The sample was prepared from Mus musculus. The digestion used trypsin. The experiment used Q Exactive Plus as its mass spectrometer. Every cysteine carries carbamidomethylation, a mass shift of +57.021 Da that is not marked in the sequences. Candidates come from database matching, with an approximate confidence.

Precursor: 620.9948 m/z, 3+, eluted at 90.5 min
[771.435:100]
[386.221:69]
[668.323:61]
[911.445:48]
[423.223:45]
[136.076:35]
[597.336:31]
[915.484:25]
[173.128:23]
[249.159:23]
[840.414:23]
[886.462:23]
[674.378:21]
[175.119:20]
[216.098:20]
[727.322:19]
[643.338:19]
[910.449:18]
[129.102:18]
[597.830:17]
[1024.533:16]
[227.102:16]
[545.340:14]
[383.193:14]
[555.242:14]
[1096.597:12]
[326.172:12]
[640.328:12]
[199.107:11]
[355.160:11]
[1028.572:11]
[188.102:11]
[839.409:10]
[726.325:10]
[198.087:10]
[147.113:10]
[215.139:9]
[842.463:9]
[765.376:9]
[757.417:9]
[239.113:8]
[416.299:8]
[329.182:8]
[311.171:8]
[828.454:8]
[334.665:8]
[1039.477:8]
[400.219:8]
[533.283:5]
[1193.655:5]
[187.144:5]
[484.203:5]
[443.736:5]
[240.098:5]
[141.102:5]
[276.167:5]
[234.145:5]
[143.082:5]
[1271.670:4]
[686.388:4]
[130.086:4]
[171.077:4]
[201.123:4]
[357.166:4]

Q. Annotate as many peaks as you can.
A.
147.113: y1 +K
416.299: y3 +IR
545.340: y4 +E
674.378: y5 +E
771.435: y6 +P
386.221: y6++
886.462: y7 +D
443.736: y7++
1096.597: y9 +PL
1193.655: y10 +P
597.336: y10++
555.242: b5
668.323: b6 +L
765.376: b7 +P
129.102: y1-H2O
130.086: y1-NH3
329.182: y5-NH3++
141.102: a2
640.328: a6
326.172: internal PLD
355.160: internal PEQ
423.223: internal PPLD
484.203: internal PEQE

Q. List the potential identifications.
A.
1. APEQELPPLDPEEIRK	near certain
Likely interfering peptide: IYDAQNELSAATHLTSK (3+), giving y2 234.145, y7 757.417, y8 828.454, y9 915.484, y10 1028.572